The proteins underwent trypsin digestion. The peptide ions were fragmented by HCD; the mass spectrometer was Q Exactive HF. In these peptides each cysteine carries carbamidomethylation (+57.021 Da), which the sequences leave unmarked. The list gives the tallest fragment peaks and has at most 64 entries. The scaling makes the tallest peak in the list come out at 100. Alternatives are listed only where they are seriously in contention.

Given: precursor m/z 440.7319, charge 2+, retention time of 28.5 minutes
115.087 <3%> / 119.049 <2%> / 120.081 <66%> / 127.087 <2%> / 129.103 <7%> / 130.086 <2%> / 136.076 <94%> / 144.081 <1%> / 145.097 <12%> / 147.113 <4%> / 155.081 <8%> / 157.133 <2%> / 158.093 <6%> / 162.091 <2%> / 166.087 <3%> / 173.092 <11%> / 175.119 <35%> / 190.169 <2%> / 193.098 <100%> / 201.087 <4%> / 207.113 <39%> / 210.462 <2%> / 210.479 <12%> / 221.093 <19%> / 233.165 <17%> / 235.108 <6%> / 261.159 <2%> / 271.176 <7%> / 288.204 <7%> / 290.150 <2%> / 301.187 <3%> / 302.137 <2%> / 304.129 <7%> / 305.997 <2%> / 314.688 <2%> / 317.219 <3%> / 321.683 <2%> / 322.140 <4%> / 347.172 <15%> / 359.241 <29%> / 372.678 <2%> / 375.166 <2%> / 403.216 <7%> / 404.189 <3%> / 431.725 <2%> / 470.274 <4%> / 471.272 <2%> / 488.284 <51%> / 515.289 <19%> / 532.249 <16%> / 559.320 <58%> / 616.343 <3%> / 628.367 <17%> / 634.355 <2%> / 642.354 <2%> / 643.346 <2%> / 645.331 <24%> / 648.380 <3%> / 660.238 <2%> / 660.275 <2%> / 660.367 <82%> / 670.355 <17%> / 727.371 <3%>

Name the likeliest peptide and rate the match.
GYTAEALR
Confidence in the match: very strong

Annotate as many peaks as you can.
175.119 is y1 +R, 288.204 is y2 +L, 359.241 is y3 +A, 488.284 is y4 +E, 559.320 is y5 +A, 660.367 is y6 +T, 221.093 is b2 +GY, 322.140 is b3 +T, 158.093 is y1-17, 271.176 is y2-17, 470.274 is y4-18, 642.354 is y6-18, 643.346 is y6-17, 321.683 is y6-18^2+, 403.216 is y7-18^2+, 304.129 is b3-18, 375.166 is b4-18, 193.098 is a2, 431.725 is prec-18^2+, 145.097 is int(TA-28), 155.081 is int(TA-18), 173.092 is int(TA), 201.087 is int(AE), 302.137 is int(TAE), 136.076 is Imm-Y

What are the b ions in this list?
b2 and b3.

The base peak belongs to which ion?
Assignment for m/z 193.098: a2, i.e. the first 2 residues (GY), charge 1+, minus CO.

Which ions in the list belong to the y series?
y1, y2, y3, y4, y5 and y6.

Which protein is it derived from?
Glutamine--tRNA ligase (glnS, Q188C8), residues 299 to 306.